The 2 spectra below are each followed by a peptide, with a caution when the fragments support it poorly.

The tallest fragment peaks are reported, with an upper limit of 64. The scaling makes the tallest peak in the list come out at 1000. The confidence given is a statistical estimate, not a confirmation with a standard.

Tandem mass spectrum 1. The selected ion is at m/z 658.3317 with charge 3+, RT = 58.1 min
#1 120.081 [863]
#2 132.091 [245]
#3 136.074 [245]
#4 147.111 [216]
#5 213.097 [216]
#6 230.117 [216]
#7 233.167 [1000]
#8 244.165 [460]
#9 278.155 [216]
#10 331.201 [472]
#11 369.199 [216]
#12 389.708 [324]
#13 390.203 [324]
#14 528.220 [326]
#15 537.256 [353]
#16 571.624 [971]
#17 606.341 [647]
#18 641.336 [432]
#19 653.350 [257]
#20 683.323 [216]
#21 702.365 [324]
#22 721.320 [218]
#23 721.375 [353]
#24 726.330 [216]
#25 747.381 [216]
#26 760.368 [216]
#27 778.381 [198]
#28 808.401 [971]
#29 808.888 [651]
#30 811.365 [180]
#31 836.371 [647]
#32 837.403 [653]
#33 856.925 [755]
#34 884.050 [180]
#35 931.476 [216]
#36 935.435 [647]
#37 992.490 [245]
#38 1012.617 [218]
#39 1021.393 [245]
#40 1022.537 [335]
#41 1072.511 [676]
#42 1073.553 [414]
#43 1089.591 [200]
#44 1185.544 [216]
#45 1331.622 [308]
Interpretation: FLPPDAFIHVDDFQSPK
Assignment confidence: confident, 98%
Runners-up: none
Precursor mass error: +0.1 ppm
Assignments: {"120.08": "imm. F", "147.11": "y1", "233.17": "a2", "244.17": "y2", "331.20": "y3", "606.34": "y5", "641.34": "b6", "702.37": "y12^2", "808.40": "y14^2", "836.37": "y7", "856.93": "y15^2", "935.44": "y8", "1072.51": "y9"}

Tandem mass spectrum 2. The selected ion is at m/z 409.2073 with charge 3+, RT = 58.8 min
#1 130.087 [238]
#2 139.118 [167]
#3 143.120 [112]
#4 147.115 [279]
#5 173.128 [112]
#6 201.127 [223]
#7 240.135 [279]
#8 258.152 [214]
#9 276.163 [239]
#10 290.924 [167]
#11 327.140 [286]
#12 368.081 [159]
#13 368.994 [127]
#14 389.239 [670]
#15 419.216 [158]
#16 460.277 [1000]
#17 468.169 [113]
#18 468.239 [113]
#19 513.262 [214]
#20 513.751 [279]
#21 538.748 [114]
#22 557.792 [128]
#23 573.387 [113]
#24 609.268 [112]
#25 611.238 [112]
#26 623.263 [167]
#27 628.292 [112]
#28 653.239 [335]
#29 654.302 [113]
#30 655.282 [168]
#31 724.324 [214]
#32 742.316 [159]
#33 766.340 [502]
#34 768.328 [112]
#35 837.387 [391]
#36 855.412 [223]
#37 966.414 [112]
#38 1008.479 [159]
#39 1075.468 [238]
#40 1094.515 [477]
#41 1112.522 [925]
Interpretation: no peptide assigned

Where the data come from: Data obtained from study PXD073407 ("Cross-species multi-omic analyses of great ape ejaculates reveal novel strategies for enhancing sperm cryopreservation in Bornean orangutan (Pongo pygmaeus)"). The study's record names Pan troglodytes and Pongo pygmaeus. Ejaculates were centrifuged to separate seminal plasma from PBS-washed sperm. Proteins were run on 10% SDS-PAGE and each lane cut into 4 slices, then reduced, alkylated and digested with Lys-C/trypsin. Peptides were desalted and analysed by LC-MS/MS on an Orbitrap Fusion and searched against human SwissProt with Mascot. Experimental condition: material: seminal plasma. Cleaved with trypsin. The instrument was Orbitrap Fusion.